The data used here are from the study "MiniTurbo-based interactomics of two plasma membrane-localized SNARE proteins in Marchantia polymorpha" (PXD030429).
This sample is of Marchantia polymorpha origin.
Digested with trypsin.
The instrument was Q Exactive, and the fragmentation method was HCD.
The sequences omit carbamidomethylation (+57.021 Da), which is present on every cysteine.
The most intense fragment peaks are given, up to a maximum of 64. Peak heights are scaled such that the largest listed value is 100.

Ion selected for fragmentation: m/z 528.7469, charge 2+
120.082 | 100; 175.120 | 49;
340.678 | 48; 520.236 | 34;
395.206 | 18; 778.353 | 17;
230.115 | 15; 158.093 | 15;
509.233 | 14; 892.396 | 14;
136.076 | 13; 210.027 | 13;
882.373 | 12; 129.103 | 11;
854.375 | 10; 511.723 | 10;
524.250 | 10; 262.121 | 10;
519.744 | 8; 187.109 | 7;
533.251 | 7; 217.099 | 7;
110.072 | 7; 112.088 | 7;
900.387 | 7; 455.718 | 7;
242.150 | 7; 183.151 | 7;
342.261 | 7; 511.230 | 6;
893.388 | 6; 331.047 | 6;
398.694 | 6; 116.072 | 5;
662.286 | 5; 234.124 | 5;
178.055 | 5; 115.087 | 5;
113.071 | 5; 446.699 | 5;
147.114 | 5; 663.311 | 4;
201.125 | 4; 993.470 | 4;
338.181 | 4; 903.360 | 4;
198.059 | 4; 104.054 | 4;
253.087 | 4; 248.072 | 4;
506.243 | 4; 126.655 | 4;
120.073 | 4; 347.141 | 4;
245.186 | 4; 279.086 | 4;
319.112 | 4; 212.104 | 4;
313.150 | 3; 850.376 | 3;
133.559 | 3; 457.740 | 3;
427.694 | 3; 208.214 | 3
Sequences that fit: {"FNDREGYR": "very strong"}
PTMs: none
Monoisotopic mass: 1055.4785 Da
Mass error: +0.7 ppm
Intensity explained: 61%
Backbone bonds with an ion: 6 of 7
From protein: Plectin/eS10 N-terminal domain-containing protein (AXG93_773s1910, A0A176WA08)
Measured neutral mass: 1055.479 Da
Order taken from the database: F1-N2
Labelled peaks:
m/z 112.088: immonium R-NH3
m/z 120.082: immonium F
m/z 136.076: immonium Y
m/z 158.093: y(1)-NH3
m/z 175.120: y(1)
m/z 234.124: a(2)
m/z 262.121: b(2)
m/z 338.181: y(2)
m/z 340.678: y(5)²⁺
m/z 395.206: y(3)
m/z 446.699: y(7)-NH3²⁺
m/z 506.243: y(4)-H2O
m/z 519.744: prec-H2O²⁺
m/z 520.236: prec-NH3²⁺
m/z 524.250: y(4)
m/z 533.251: b(4)
m/z 662.286: b(5)
m/z 663.311: y(5)-NH3
m/z 778.353: y(6)-NH3
m/z 882.373: b(7)
m/z 892.396: y(7)-NH3